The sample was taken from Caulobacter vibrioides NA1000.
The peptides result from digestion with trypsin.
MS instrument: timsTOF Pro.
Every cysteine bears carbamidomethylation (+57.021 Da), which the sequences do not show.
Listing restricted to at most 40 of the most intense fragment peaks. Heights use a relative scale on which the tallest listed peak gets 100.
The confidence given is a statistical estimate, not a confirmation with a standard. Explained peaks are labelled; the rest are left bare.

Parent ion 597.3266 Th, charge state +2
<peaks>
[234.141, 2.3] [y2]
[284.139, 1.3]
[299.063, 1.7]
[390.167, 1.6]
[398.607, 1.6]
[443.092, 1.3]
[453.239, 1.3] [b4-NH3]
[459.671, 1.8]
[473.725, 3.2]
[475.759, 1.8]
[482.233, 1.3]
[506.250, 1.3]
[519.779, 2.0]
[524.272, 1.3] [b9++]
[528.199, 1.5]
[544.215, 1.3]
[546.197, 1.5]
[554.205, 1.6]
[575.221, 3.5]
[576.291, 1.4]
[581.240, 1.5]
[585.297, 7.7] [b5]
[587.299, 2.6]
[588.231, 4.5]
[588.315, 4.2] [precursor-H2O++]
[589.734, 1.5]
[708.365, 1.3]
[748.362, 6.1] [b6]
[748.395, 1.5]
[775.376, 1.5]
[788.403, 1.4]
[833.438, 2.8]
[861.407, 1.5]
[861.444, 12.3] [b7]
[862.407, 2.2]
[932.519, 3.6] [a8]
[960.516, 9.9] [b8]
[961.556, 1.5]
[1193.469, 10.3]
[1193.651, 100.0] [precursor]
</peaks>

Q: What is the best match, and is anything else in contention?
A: RVVDDYIVSK
Confidence: 99%
Alternatives: n/a

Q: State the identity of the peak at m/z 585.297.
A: Peak m/z 585.297 -> b5: the first 5 residues (RVVDD), charge 1+.